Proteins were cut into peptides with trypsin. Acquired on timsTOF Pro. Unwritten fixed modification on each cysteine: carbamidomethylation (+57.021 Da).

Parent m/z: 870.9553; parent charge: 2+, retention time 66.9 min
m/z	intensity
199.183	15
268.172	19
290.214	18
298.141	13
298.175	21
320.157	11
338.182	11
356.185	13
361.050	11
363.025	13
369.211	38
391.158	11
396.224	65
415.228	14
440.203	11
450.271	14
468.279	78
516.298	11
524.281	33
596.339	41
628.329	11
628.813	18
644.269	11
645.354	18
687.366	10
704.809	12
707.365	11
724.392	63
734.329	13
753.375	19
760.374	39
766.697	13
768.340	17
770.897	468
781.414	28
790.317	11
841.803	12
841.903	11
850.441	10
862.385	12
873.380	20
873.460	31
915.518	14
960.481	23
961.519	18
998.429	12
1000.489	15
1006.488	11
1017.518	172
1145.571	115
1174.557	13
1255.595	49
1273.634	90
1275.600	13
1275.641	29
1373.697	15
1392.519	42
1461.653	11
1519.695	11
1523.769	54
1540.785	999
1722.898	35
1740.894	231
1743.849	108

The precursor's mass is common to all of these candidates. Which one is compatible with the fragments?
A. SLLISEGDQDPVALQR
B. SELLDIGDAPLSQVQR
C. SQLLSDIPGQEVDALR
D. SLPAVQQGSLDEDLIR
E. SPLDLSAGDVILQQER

Choice D (SLPAVQQGSLDEDLIR).

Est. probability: 99%
Ions assigned: 645.35 y5; 760.37 y6; 873.46 y7; 960.48 y8; 1017.52 y9; 1145.57 y10; 1273.63 y11; 1540.79 y14; 770.90 y14++; 298.18 b3; 369.21 b4; 468.28 b5; 596.34 b6; 724.39 b7; 781.41 b8; 628.33 y5-NH3; 1000.49 y9-NH3; 628.81 y11-NH3++; 1523.77 y14-NH3; 450.27 b5-H2O; 707.37 b7-NH3; 850.44 b9-H2O; 1740.89 precursor; 396.22 PAVQ internal; 524.28 PAVQQ internal